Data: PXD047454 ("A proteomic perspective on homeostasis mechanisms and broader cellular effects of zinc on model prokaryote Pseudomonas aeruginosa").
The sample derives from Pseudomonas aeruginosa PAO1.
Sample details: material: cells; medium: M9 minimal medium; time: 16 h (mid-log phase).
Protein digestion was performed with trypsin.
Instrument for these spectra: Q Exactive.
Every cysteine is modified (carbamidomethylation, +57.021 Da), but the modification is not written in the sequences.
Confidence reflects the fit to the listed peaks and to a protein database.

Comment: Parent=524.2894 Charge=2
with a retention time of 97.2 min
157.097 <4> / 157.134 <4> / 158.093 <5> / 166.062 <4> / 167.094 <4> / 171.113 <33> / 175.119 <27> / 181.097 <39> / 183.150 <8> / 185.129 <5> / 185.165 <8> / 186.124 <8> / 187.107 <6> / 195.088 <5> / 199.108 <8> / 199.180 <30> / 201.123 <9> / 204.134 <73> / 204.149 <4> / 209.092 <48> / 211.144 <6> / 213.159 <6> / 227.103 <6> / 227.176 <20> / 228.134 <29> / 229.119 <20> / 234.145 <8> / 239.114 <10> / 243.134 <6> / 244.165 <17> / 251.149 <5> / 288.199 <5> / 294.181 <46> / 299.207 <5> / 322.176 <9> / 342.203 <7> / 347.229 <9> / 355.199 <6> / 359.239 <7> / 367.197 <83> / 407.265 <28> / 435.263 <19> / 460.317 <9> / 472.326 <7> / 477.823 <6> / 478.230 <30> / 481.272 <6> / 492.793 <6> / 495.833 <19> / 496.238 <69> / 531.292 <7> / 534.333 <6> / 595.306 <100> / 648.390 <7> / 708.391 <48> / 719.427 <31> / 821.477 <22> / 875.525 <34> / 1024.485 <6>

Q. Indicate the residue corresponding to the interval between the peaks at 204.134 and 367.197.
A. The residue matching the gap of 163.063 is tyrosine (Y), residue mass 163.063.

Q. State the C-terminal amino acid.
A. Lysine, K.

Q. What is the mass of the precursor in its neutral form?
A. The calculation (m/z − 1.00728) × 2 returns 1046.564 Da.

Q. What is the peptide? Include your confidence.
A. EPLLVEYGK (secure, 99%)

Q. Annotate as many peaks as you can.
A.
595.31: y5
367.20: y3
204.13: y2
496.24: y4
209.09: b2-H2O
708.39: y6
199.18: internal LL-CO
478.23: y4-H2O
821.48: y7
229.12: internal VE
227.18: internal LL
435.26: b4-H2O
201.12: internal VE-CO
322.18: b3-H2O
186.12: y2-H2O
185.17: internal LV-CO
199.11: a2
183.15: internal PL-CO
342.20: internal LVE
213.16: internal LV
534.33: b5-H2O
187.11: y2-NH3
227.10: b2
211.14: internal PL
Probably mixed in: AVGVATSLLSK/2 at m/z 523.32, with b2 171.11, b3 228.13, y2 234.15, y3 347.23, y6 648.39, y7 719.43